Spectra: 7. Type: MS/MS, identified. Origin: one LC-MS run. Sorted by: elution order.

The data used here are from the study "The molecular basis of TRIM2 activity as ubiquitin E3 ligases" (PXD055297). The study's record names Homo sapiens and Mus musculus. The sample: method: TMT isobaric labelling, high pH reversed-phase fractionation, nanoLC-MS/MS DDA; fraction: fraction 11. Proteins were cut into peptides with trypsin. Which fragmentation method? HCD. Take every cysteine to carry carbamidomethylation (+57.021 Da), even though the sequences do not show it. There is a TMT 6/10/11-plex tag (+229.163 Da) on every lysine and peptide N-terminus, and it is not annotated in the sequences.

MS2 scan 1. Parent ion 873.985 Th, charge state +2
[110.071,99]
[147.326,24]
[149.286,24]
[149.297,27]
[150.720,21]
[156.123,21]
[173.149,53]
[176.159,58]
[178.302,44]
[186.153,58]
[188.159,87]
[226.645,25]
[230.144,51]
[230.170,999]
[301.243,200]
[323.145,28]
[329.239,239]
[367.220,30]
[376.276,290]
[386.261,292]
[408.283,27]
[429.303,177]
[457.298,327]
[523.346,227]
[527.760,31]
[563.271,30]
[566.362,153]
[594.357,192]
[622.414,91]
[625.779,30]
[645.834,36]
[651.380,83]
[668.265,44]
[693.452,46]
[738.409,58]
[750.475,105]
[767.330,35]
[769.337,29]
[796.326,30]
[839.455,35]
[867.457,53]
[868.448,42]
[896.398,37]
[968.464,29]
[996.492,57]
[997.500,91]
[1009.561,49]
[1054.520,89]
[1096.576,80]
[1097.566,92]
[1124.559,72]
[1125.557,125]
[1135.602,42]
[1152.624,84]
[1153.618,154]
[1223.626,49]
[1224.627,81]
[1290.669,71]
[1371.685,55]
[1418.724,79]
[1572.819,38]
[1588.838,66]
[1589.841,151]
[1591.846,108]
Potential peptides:
  VGAHGSEEGAVFK with an M+1 precursor	very strong
Interpreted peaks:
[110.071,99] "imm. H"
[147.326,24] "none"
[149.286,24] "none"
[149.297,27] "none"
[150.720,21] "none"
[156.123,21] "none"
[173.149,53] "none"
[176.159,58] "none"
[178.302,44] "none"
[186.153,58] "none"
[188.159,87] "none"
[226.645,25] "none"
[230.144,51] "none"
[230.170,999] "tag ion"
[301.243,200] "a1"
[323.145,28] "internal-GAHG"
[329.239,239] "b1"
[367.220,30] "none"
[376.276,290] "y1"
[386.261,292] "b2"
[408.283,27] "none"
[429.303,177] "a3"
[457.298,327] "b3"
[523.346,227] "y2"
[527.760,31] "none"
[563.271,30] "none"
[566.362,153] "a4"
[594.357,192] "b4"
[622.414,91] "y3"
[625.779,30] "none"
[645.834,36] "none"
[651.380,83] "b5"
[668.265,44] "none"
[693.452,46] "y4"
[738.409,58] "b6"
[750.475,105] "y5"
[767.330,35] "none"
[769.337,29] "none"
[796.326,30] "none"
[839.455,35] "a7"
[867.457,53] "b7"
[868.448,42] "none"
[896.398,37] "none"
[968.464,29] "none"
[996.492,57] "b8"
[997.500,91] "b8 iso1"
[1009.561,49] "none"
[1054.520,89] "none"
[1096.576,80] "none"
[1097.566,92] "none"
[1124.559,72] "b10"
[1125.557,125] "b10 iso1"
[1135.602,42] "none"
[1152.624,84] "y9"
[1153.618,154] "y9 iso1"
[1223.626,49] "b11"
[1224.627,81] "b11 iso1"
[1290.669,71] "none"
[1371.685,55] "none"
[1418.724,79] "none"
[1572.819,38] "none"
[1588.838,66] "none"
[1589.841,151] "none"
[1591.846,108] "none"

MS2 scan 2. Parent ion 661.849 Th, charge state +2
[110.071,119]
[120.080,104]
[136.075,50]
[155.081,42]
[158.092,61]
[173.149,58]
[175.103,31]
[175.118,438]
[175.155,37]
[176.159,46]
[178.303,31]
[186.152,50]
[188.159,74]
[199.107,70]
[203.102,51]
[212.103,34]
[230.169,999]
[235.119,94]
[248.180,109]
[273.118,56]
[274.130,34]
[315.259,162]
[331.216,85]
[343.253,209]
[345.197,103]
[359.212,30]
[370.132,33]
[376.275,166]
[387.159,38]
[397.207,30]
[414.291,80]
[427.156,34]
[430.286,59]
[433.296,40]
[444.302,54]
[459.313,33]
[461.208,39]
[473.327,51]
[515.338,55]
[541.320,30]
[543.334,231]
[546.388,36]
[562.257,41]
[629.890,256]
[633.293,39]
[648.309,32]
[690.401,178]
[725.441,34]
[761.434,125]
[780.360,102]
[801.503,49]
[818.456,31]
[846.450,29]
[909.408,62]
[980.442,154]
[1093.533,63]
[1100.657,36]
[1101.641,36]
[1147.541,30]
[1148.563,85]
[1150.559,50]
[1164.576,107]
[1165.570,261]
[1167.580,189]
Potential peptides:
  LAEFATGNDR	very strong
Interpreted peaks:
[110.071,119] "none"
[120.080,104] "imm. F"
[136.075,50] "none"
[155.081,42] "none"
[158.092,61] "y1-NH3"
[173.149,58] "none"
[175.103,31] "none"
[175.118,438] "y1"
[175.155,37] "none"
[176.159,46] "none"
[178.303,31] "none"
[186.152,50] "none"
[188.159,74] "none"
[199.107,70] "none"
[203.102,51] "none"
[212.103,34] "none"
[230.169,999] "tag ion"
[235.119,94] "none"
[248.180,109] "none"
[273.118,56] "y2-NH3"
[274.130,34] "none"
[315.259,162] "a1"
[331.216,85] "none"
[343.253,209] "b1"
[345.197,103] "none"
[359.212,30] "none"
[370.132,33] "none"
[376.275,166] "none"
[387.159,38] "y3-NH3"
[397.207,30] "none"
[414.291,80] "b2"
[427.156,34] "none"
[430.286,59] "none"
[433.296,40] "none"
[444.302,54] "none"
[459.313,33] "none"
[461.208,39] "y4"
[473.327,51] "none"
[515.338,55] "a3"
[541.320,30] "none"
[543.334,231] "b3"
[546.388,36] "none"
[562.257,41] "y5"
[629.890,256] "none"
[633.293,39] "y6"
[648.309,32] "none"
[690.401,178] "b4"
[725.441,34] "none"
[761.434,125] "b5"
[780.360,102] "y7"
[801.503,49] "none"
[818.456,31] "none"
[846.450,29] "none"
[909.408,62] "y8"
[980.442,154] "y9"
[1093.533,63] "none"
[1100.657,36] "none"
[1101.641,36] "none"
[1147.541,30] "none"
[1148.563,85] "b9"
[1150.559,50] "none"
[1164.576,107] "none"
[1165.570,261] "none"
[1167.580,189] "none"

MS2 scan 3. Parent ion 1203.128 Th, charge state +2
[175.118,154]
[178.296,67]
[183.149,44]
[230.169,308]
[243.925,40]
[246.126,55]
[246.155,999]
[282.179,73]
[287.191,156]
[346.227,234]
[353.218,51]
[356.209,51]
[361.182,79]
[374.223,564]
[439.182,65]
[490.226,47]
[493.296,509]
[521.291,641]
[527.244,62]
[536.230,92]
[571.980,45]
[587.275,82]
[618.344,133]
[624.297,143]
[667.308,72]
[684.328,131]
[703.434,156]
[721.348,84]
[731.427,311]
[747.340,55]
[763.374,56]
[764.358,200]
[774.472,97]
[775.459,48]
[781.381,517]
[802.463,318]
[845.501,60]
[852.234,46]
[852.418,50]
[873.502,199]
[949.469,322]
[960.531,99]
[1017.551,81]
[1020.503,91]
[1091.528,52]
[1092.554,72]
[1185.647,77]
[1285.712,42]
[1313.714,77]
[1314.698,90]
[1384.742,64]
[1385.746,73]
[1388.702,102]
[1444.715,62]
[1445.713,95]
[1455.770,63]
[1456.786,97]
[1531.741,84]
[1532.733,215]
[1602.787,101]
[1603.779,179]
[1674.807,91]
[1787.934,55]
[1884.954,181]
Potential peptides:
  GSFPLAASGPAQAAPAPPPEDAR with an M+1 precursor	very strong
Interpreted peaks:
[175.118,154] "y1"
[178.296,67] "none"
[183.149,44] "none"
[230.169,308] "tag ion"
[243.925,40] "none"
[246.126,55] "none"
[246.155,999] "y2"
[282.179,73] "internal-PLA"
[287.191,156] "b1"
[346.227,234] "a2"
[353.218,51] "internal-PLAA"
[356.209,51] "b2-H2O"
[361.182,79] "y3"
[374.223,564] "b2"
[439.182,65] "internal-PPED"
[490.226,47] "y4"
[493.296,509] "a3"
[521.291,641] "b3"
[527.244,62] "none"
[536.230,92] "internal-PPPED"
[571.980,45] "none"
[587.275,82] "y5"
[618.344,133] "b4"
[624.297,143] "none"
[667.308,72] "y6-NH3"
[684.328,131] "y6"
[703.434,156] "a5"
[721.348,84] "none"
[731.427,311] "b5"
[747.340,55] "none"
[763.374,56] "y7-H2O"
[764.358,200] "y7-NH3"
[774.472,97] "a6"
[775.459,48] "none"
[781.381,517] "y7"
[802.463,318] "b6"
[845.501,60] "a7"
[852.234,46] "none"
[852.418,50] "y8"
[873.502,199] "b7"
[949.469,322] "y9"
[960.531,99] "b8"
[1017.551,81] "b9"
[1020.503,91] "y10"
[1091.528,52] "none"
[1092.554,72] "none"
[1185.647,77] "b11"
[1285.712,42] "none"
[1313.714,77] "none"
[1314.698,90] "none"
[1384.742,64] "b13"
[1385.746,73] "b13 iso1"
[1388.702,102] "none"
[1444.715,62] "y15"
[1445.713,95] "y15 iso1"
[1455.770,63] "b14"
[1456.786,97] "b14 iso1"
[1531.741,84] "y16"
[1532.733,215] "y16 iso1"
[1602.787,101] "y17"
[1603.779,179] "y17 iso1"
[1674.807,91] "none"
[1787.934,55] "none"
[1884.954,181] "none"

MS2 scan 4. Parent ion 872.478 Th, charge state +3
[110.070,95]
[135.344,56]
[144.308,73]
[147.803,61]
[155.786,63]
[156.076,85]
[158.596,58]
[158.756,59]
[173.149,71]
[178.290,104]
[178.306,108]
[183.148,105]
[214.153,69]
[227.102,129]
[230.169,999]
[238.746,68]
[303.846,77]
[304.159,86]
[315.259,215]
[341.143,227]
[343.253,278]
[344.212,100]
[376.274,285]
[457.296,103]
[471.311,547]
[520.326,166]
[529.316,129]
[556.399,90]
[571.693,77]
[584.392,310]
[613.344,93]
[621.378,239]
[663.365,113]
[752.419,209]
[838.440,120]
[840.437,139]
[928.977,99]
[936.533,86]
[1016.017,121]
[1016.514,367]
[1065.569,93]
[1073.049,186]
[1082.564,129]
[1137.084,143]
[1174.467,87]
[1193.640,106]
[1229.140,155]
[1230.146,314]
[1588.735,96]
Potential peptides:
  LQIPEEEREPVEAIMTGSK with an M+1 precursor	very strong
Interpreted peaks:
[110.070,95] "none"
[135.344,56] "none"
[144.308,73] "none"
[147.803,61] "none"
[155.786,63] "none"
[156.076,85] "none"
[158.596,58] "none"
[158.756,59] "none"
[173.149,71] "none"
[178.290,104] "none"
[178.306,108] "none"
[183.148,105] "none"
[214.153,69] "none"
[227.102,129] "none"
[230.169,999] "tag ion"
[238.746,68] "none"
[303.846,77] "none"
[304.159,86] "none"
[315.259,215] "a1"
[341.143,227] "none"
[343.253,278] "b1"
[344.212,100] "none"
[376.274,285] "y1"
[457.296,103] "none"
[471.311,547] "b2"
[520.326,166] "y3"
[529.316,129] "none"
[556.399,90] "a3"
[571.693,77] "none"
[584.392,310] "b3"
[613.344,93] "none"
[621.378,239] "y4"
[663.365,113] "none"
[752.419,209] "y5"
[838.440,120] "y13 2+"
[840.437,139] "none"
[928.977,99] "none"
[936.533,86] "y7"
[1016.017,121] "y16 2+"
[1016.514,367] "y16 2+ iso1"
[1065.569,93] "y8"
[1073.049,186] "none"
[1082.564,129] "none"
[1137.084,143] "none"
[1174.467,87] "none"
[1193.640,106] "none"
[1229.140,155] "none"
[1230.146,314] "none"
[1588.735,96] "none"

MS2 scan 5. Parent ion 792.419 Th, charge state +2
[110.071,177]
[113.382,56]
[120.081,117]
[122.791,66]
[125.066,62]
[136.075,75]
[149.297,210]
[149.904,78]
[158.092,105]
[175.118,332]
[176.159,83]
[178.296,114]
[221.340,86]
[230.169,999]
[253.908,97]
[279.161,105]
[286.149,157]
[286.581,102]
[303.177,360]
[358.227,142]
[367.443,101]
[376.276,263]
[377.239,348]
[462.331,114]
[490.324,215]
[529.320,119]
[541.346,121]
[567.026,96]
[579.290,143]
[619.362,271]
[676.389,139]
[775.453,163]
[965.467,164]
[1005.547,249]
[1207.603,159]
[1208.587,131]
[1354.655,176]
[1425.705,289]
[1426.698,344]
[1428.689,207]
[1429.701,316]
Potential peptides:
  FLEGVTEFEQR	very strong
Interpreted peaks:
[110.071,177] "none"
[113.382,56] "none"
[120.081,117] "imm. F"
[122.791,66] "none"
[125.066,62] "none"
[136.075,75] "none"
[149.297,210] "none"
[149.904,78] "none"
[158.092,105] "y1-NH3"
[175.118,332] "y1"
[176.159,83] "none"
[178.296,114] "none"
[221.340,86] "none"
[230.169,999] "tag ion"
[253.908,97] "none"
[279.161,105] "none"
[286.149,157] "y2-NH3"
[286.581,102] "none"
[303.177,360] "y2"
[358.227,142] "none"
[367.443,101] "none"
[376.276,263] "none"
[377.239,348] "b1"
[462.331,114] "a2"
[490.324,215] "b2"
[529.320,119] "none"
[541.346,121] "none"
[567.026,96] "none"
[579.290,143] "y4"
[619.362,271] "b3"
[676.389,139] "b4"
[775.453,163] "b5"
[965.467,164] "y8"
[1005.547,249] "b7"
[1207.603,159] "y10"
[1208.587,131] "none"
[1354.655,176] "none"
[1425.705,289] "none"
[1426.698,344] "none"
[1428.689,207] "none"
[1429.701,316] "none"

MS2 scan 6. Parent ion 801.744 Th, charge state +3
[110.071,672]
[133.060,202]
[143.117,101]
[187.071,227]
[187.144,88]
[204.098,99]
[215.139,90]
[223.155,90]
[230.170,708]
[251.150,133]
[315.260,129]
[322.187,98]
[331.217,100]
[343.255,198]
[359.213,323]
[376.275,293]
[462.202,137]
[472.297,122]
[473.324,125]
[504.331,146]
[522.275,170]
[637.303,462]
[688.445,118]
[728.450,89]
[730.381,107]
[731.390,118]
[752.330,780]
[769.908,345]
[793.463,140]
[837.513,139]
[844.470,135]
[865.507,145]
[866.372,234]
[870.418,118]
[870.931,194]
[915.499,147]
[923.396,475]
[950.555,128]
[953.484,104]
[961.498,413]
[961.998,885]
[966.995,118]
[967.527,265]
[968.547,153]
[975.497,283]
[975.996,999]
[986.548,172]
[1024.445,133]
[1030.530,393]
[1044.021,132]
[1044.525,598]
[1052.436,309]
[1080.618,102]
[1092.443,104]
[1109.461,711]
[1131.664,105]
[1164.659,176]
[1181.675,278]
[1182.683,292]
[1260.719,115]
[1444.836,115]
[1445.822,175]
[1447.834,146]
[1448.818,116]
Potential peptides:
  EYDDNGEGITIFRPLHLAN	very strong
Interpreted peaks:
[110.071,672] "imm. H"
[133.060,202] "y1"
[143.117,101] "none"
[187.071,227] "y2-NH3"
[187.144,88] "none"
[204.098,99] "y2"
[215.139,90] "none"
[223.155,90] "none"
[230.170,708] "tag ion"
[251.150,133] "none"
[315.260,129] "none"
[322.187,98] "internal-HLA"
[331.217,100] "a1"
[343.255,198] "none"
[359.213,323] "b1"
[376.275,293] "none"
[462.202,137] "none"
[472.297,122] "none"
[473.324,125] "none"
[504.331,146] "none"
[522.275,170] "b2"
[637.303,462] "b3"
[688.445,118] "none"
[728.450,89] "none"
[730.381,107] "none"
[731.390,118] "none"
[752.330,780] "b4"
[769.908,345] "none"
[793.463,140] "none"
[837.513,139] "none"
[844.470,135] "none"
[865.507,145] "none"
[866.372,234] "b5"
[870.418,118] "b13 2+"
[870.931,194] "none"
[915.499,147] "none"
[923.396,475] "b6"
[950.555,128] "none"
[953.484,104] "none"
[961.498,413] "none"
[961.998,885] "none"
[966.995,118] "none"
[967.527,265] "none"
[968.547,153] "none"
[975.497,283] "b15 2+"
[975.996,999] "none"
[986.548,172] "none"
[1024.445,133] "a7"
[1030.530,393] "none"
[1044.021,132] "b16 2+"
[1044.525,598] "none"
[1052.436,309] "b7"
[1080.618,102] "none"
[1092.443,104] "none"
[1109.461,711] "b8"
[1131.664,105] "none"
[1164.659,176] "y10-NH3"
[1181.675,278] "y10"
[1182.683,292] "y10 iso1"
[1260.719,115] "none"
[1444.836,115] "none"
[1445.822,175] "none"
[1447.834,146] "none"
[1448.818,116] "none"

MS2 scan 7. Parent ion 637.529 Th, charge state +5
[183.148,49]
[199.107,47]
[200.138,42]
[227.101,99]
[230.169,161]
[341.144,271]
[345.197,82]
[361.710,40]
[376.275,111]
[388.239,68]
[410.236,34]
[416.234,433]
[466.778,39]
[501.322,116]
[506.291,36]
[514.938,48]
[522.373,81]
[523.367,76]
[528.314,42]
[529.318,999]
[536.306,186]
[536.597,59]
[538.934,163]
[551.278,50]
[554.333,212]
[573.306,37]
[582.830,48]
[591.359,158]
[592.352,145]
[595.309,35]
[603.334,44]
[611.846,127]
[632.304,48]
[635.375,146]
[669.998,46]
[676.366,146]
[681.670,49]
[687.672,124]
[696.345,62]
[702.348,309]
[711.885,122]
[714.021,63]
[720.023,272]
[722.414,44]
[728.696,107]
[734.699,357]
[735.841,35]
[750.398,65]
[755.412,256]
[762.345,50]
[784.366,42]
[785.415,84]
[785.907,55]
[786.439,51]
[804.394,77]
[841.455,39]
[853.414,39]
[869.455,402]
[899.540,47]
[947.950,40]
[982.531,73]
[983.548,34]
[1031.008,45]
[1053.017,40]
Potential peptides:
  DAIPENLPPLTADFAEDKDVCK and a calcium ion in place of two protons (+37.947 Da), position not fixed by the fragments	strong
Interpreted peaks:
[183.148,49] "none"
[199.107,47] "internal-PE-CO"
[200.138,42] "none"
[227.101,99] "internal-PE"
[230.169,161] "tag ion"
[341.144,271] "internal-PEN"
[345.197,82] "b1"
[361.710,40] "none"
[376.275,111] "y1"
[388.239,68] "a2"
[410.236,34] "none"
[416.234,433] "b2"
[466.778,39] "none"
[501.322,116] "a3"
[506.291,36] "none"
[514.938,48] "none"
[522.373,81] "none"
[523.367,76] "none"
[528.314,42] "none"
[529.318,999] "b3"
[536.306,186] "y2"
[536.597,59] "none"
[538.934,163] "none"
[551.278,50] "internal-PENLP"
[554.333,212] "y5 2+"
[573.306,37] "none"
[582.830,48] "none"
[591.359,158] "none"
[592.352,145] "none"
[595.309,35] "none"
[603.334,44] "y6-NH3 2+"
[611.846,127] "y6 2+"
[632.304,48] "y12 3+"
[635.375,146] "y3"
[669.998,46] "y13 3+"
[676.366,146] "y7 2+"
[681.670,49] "none"
[687.672,124] "none"
[696.345,62] "none"
[702.348,309] "y14 3+"
[711.885,122] "y8 2+"
[714.021,63] "none"
[720.023,272] "none"
[722.414,44] "none"
[728.696,107] "none"
[734.699,357] "y15 3+"
[735.841,35] "none"
[750.398,65] "y4"
[755.412,256] "b5"
[762.345,50] "none"
[784.366,42] "none"
[785.415,84] "y9 2+"
[785.907,55] "none"
[786.439,51] "none"
[804.394,77] "none"
[841.455,39] "a6"
[853.414,39] "y18 3+"
[869.455,402] "b6"
[899.540,47] "none"
[947.950,40] "y12 2+"
[982.531,73] "b7"
[983.548,34] "none"
[1031.008,45] "none"
[1053.017,40] "y14 2+"